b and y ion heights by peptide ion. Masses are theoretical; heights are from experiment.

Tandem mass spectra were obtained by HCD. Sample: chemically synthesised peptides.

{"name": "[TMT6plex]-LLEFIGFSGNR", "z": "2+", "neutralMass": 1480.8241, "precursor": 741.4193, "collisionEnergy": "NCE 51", "Mz": [175.1190,289.1619,343.2543,346.1833,433.2154,456.3383,580.2838,585.3809,637.3052,732.4493,750.3893,845.5334,897.4577,902.5549], "int": [54,4,100,12,7,50,2,91,7,24,3,3,3,4], "assignment": ["y1","y2","b1","y3","y4","b2","y5","b3","y6","b4","y7","b5","y8","b6"]}

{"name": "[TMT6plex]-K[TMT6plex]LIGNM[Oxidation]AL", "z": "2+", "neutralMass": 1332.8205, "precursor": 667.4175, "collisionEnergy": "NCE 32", "Mz": [132.1019,203.1390,350.1744,435.8125,464.2173,492.8340,521.2388,566.3516,587.4281,601.8702,634.3229,700.5121,747.4069,813.5963,870.6177,984.6606], "int": [3,6,7,12,2,70,2,100,14,92,2,10,2,9,4,6], "assignment": ["y1","y2","y3","b4++","y4","b5++","y5","b6++","b1","b7++","y6","b2","y7","b3","b4","b5"]}

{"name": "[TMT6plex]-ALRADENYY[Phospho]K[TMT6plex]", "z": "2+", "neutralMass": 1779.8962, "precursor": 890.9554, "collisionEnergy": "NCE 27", "Mz": [301.2073,376.2757,414.2914,570.3925,619.3054,641.4296,684.3134,740.8553,756.4565,782.3687,885.4991,896.4117,999.5421,1025.4542,1140.4812,1211.5183,1367.6194], "int": [4,23,8,21,8,13,10,15,100,14,30,27,9,37,7,7,3], "assignment": ["b1","y1","b2","b3","y2","b4","y8++","y9++","b5","y3","b6","y4","b7","y5","y6","y7","y8"]}

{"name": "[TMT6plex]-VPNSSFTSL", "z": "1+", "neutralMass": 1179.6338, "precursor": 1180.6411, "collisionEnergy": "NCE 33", "Mz": [219.1339,320.1816,329.2386,426.2914,467.2500,540.3343,627.3663,641.3141,714.3984,852.4098,861.4668,962.5145,1049.5465], "int": [2,2,100,3,1,10,11,1,16,35,13,11,5], "assignment": ["y2","y3","b1","b2","y4","b3","b4","y6","b5","y8","b6","b7","b8"]}

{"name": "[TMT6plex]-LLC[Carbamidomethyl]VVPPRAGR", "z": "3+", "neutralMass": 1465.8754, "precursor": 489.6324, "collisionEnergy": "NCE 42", "Mz": [175.1190,232.1404,278.6693,303.1775,327.1957,343.2543,376.7299,426.2641,456.3383,506.2794,556.3314,562.8215,582.8599,616.3690,646.8892,653.3842,715.4374,752.4526,814.5058,851.5210,1011.5516], "int": [17,3,7,14,45,38,6,3,71,12,10,17,2,100,1,43,32,8,7,4,3], "assignment": ["y1","y2","y5++","y3","y6++","b1","y7++","y8++","b2","y9++","y5","y10++","b8++","b3","b10++","y6","b4","y7","b5","y8","y9"]}

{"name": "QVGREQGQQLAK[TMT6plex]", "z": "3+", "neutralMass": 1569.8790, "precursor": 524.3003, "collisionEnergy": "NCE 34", "Mz": [224.1601,228.1343,280.7021,376.2757,378.1934,441.2568,442.2227,447.3128,506.2520,560.3969,562.7940,570.2994,672.3833,688.4555,698.3580,721.9175,755.3795,883.4380,1011.4966], "int": [2,3,2,38,5,1,7,100,6,42,2,4,36,13,4,6,5,9,4], "assignment": ["y2++","b2","y3++","y1","b7++","b4","b8++","y2","b9++","y3","b10++","b5","y10++","y4","b6","y11++","b7","b8","b9"]}

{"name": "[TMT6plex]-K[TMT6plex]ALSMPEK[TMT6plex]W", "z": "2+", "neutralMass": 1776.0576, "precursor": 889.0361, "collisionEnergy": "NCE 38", "Mz": [205.0972,429.7943,562.3550,587.4281,658.4652,691.3976,771.5493,786.9911,788.4504,858.5813,919.4909,989.6218,1006.5229,1119.6069,1190.6440,1215.7172], "int": [11,5,33,77,41,7,37,32,100,58,14,48,16,12,15,15], "assignment": ["y1","b4++","y2","b1","b2","y3","b3","b8++","y4","b4","y5","b5","y6","y7","y8","b7"]}

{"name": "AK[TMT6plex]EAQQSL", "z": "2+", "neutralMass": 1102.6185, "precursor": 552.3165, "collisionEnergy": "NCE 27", "Mz": [132.1019,219.1339,347.1925,379.2239,429.3023,443.2532,486.7692,558.3448,629.3820,757.4406,885.4991], "int": [15,60,21,37,30,71,59,26,60,100,22], "assignment": ["y1","y2","y3","b5++","b2","b6++","b7++","b3","b4","b5","b6"]}

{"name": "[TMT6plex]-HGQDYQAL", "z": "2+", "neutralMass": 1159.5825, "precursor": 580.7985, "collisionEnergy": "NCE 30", "Mz": [132.1019,203.1390,331.1976,334.1717,367.2291,415.7034,479.7326,515.2512,552.3091,667.3361,830.3994,958.4580,1029.4951], "int": [5,11,3,29,4,22,100,34,8,26,31,15,3], "assignment": ["y1","y2","y3","b4++","b1","b5++","b6++","b7++","b3","b4","b5","b6","b7"]}

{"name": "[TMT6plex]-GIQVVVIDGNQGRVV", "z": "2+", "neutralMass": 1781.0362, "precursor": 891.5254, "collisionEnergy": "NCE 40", "Mz": [217.1547,287.1917,400.2757,430.2773,528.3343,558.3358,627.4027,672.3787,726.4711,729.4002,783.4517,825.5396,844.4272,938.6236,957.5112,1053.6505,1056.5796,1155.6481,1254.7164,1382.7750,1495.8591], "int": [2,37,30,5,58,2,41,2,38,100,4,24,7,6,9,10,12,11,7,7,2], "assignment": ["y2","b1","b2","y4","b3","y5","b4","y6","b5","y7","b13++","b6","y8","b7","y9","b8","y10","y11","y12","y13","y14"]}

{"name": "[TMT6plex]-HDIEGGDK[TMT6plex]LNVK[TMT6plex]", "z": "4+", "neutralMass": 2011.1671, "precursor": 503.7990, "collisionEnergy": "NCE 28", "Mz": [184.1182,238.1757,241.6317,295.1972,298.1737,362.6950,367.2291,376.2757,391.2057,419.7165,430.2711,437.5750,473.2853,475.2697,475.3441,477.2299,482.2561,513.2840,530.3682,546.3068,587.8817,589.3871,595.3401,616.3923,644.9031,655.8589,702.4711,709.4244,712.4009,724.3827,765.9664,769.4224,781.4042], "int": [2,1,26,1,29,50,9,39,14,4,2,49,5,10,23,11,60,9,12,8,9,26,22,17,100,19,4,78,8,9,3,7,2], "assignment": ["b1++","y2++","b2++","y3++","b3++","b4++","b1","y1","b5++","b6++","y8+++","b8+++","y9+++","b9+++","y2","b7++","b2","b10+++","y5++","b11+++","y6++","y3","b3","y7++","y8++","b8++","y4","y9++","b9++","b4","y10++","b10++","b5"]}

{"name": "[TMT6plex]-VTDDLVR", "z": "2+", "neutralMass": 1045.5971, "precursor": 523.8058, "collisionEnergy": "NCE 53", "Mz": [175.1190,274.1874,329.2386,387.2714,430.2863,502.2984,545.3132,617.3253,660.3402], "int": [100,9,24,28,7,9,23,1,37], "assignment": ["y1","y2","b1","y3","b2","y4","b3","y5","b4"]}

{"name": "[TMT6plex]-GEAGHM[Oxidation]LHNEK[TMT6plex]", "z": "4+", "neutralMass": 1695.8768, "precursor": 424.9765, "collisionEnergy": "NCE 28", "Mz": [310.1843,341.1795,360.1815,376.2757,378.7137,385.2044,398.1959,414.6972,416.2343,427.8906,441.2101,471.2393,487.2714,505.3183,508.7735,539.7687,544.2928,577.3029,596.7902,619.3613,941.4712], "int": [14,46,14,100,27,19,35,43,70,11,14,22,19,54,38,24,76,14,8,49,8], "assignment": ["y3++","b5++","b8+++","y1","y4++","y7+++","b9+++","b6++","b2","y9+++","b10+++","b7++","b3","y2","y6++","b8++","b4","y7++","b9++","y3","b7"]}